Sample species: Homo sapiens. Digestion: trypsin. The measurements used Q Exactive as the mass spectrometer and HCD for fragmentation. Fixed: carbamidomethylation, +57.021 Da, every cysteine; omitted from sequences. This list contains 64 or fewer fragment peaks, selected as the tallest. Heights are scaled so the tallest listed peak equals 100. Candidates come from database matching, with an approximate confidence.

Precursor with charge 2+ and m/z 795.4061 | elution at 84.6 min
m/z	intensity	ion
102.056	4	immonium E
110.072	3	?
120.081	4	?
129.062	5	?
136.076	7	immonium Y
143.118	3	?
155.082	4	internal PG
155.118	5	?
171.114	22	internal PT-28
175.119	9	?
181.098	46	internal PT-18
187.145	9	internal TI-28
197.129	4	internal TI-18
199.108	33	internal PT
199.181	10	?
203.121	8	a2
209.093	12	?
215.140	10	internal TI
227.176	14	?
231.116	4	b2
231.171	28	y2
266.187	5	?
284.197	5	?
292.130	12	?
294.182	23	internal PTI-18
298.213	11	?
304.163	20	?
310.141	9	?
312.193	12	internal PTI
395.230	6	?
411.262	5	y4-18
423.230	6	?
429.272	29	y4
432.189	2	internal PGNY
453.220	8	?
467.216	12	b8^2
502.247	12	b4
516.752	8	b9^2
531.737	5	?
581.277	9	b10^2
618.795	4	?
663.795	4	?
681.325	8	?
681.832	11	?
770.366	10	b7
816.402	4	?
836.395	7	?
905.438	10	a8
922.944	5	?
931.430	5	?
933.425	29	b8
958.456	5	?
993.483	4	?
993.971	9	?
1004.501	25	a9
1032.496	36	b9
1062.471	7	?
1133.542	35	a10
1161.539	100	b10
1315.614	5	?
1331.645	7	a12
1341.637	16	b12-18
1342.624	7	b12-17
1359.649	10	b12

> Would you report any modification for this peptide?
Nope.

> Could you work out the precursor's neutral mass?
1588.798 Da [(m/z − 1.00728) × 2].

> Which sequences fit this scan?
VMDRPGNYVEPTIV, probability 99%

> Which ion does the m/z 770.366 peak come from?
m/z: 770.366 | Ion: b7 | Description: the first 7 residues (VMDRPGN), charge 1+

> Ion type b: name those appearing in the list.
b2, b4, b7, b8, b9, b10 and b12.

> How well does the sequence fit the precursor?
Against the calculated m/z of 795.4032, the error is +3.6 ppm.